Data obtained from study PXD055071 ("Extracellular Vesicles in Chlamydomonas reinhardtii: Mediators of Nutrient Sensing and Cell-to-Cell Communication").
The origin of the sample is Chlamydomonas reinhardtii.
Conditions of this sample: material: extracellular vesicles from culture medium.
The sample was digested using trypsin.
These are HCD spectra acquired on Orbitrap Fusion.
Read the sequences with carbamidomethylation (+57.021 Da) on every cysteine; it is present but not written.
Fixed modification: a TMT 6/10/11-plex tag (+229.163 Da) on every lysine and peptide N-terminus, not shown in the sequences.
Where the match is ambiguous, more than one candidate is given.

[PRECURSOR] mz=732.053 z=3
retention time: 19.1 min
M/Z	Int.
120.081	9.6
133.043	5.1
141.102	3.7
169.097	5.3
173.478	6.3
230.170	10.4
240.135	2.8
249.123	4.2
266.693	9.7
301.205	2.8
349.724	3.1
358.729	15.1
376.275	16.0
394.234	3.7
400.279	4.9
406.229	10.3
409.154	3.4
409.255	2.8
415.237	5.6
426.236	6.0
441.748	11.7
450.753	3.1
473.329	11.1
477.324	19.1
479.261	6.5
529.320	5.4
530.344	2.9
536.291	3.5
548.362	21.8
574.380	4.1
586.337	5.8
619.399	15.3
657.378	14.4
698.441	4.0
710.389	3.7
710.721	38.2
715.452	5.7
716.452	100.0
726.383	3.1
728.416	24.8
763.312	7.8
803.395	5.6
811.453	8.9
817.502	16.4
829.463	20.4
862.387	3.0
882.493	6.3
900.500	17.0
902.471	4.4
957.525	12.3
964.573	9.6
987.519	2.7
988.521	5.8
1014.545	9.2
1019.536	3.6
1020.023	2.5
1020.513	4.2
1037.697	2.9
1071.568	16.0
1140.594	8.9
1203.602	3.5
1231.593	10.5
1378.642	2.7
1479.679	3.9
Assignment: ESEVEVVNLDM[Oxidation]GDKR
Certainty: 0.90
Formula: C86[13C]8H158N22[15N]2O33S
Intensity explained: 13%
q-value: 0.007
Species: Chlamydomonas reinhardtii
Precursor neutral mass: 2193.137 Da
Explained peaks:
230.170 cleaved tag
266.693 y2++
394.234 y5-CH4SO++
426.236 y5++
710.721 prec-CH4SO+++
726.383 prec-NH3+++
803.395 b5+
902.471 b6+